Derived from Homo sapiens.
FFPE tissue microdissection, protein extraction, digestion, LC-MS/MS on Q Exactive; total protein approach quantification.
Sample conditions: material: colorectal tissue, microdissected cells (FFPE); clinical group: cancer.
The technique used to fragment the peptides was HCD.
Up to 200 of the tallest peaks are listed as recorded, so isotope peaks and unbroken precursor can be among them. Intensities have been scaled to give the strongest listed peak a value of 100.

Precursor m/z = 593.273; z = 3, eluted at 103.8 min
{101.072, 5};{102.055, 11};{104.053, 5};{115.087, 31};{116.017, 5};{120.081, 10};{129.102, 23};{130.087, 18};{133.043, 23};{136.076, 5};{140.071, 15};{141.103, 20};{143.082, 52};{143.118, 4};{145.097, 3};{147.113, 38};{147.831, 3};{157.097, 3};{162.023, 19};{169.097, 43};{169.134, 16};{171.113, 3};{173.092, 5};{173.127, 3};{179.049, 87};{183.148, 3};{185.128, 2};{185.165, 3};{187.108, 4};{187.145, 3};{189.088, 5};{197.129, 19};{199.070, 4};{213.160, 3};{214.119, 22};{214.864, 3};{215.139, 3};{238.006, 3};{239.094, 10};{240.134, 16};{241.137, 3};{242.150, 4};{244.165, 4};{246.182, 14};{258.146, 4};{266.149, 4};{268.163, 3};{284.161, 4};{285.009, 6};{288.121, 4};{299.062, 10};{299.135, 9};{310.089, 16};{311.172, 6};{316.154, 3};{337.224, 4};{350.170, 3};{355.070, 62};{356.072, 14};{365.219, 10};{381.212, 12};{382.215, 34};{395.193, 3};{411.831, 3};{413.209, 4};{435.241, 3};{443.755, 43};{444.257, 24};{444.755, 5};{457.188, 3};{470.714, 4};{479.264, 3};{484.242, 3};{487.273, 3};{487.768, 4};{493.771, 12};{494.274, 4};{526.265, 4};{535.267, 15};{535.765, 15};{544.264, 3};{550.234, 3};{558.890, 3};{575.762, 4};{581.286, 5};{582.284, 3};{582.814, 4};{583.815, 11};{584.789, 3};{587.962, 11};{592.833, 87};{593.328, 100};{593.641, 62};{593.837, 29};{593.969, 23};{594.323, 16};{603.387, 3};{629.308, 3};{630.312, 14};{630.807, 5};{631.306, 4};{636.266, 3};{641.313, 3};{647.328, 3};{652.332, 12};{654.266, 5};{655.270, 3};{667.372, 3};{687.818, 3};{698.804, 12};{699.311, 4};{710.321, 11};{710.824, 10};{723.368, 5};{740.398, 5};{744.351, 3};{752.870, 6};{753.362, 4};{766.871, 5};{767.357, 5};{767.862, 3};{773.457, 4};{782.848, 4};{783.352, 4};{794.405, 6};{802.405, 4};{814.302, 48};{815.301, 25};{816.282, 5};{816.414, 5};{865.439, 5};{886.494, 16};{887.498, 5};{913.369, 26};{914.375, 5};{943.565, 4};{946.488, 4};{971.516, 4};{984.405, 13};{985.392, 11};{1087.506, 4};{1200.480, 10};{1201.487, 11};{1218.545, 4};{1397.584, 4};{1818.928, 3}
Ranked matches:
#1 AAAPAPVSEAVC(+57.02)RTSMC(+57.02) (99%)
Modified residues: carbamidomethylation on C12 and carbamidomethylation on C17
Elemental formula: C71H120N22O25S3
Matched intensity: 31%
Bonds covered: 12 of 16
From protein: Calpastatin (CAST, P20810)
Measured neutral mass: 1776.797 Da
Order taken from the database: S8-E9, R13-S15
Matched peaks:
102.06: imm. E
104.05: imm. M
115.09: a_2
133.04: imm. C(cam)
143.08: b_2
179.05: y_1
214.12: b_3
240.13: int AAP
241.14: int AAP M+1
266.15: int PAP
284.16: int PVS
288.12: int SEA
310.09: y_2
311.17: b_4
365.22: int PAPV
382.22: b_5
457.19: y_7++
479.26: b_6
484.24: int PVSEA
636.27: y_5-H2O
654.27: y_5
655.27: y_5 M+1
698.80: y_12++
699.31: y_12++ M+1
782.85: y_14++
783.35: y_14++ M+1
794.41: b_9
814.30: y_6
815.30: y_6 M+1
865.44: b_10
913.37: y_7
914.38: y_7 M+1
946.49: b_11-H2O
984.41: y_8
1200.48: y_10
1201.49: y_10 M+1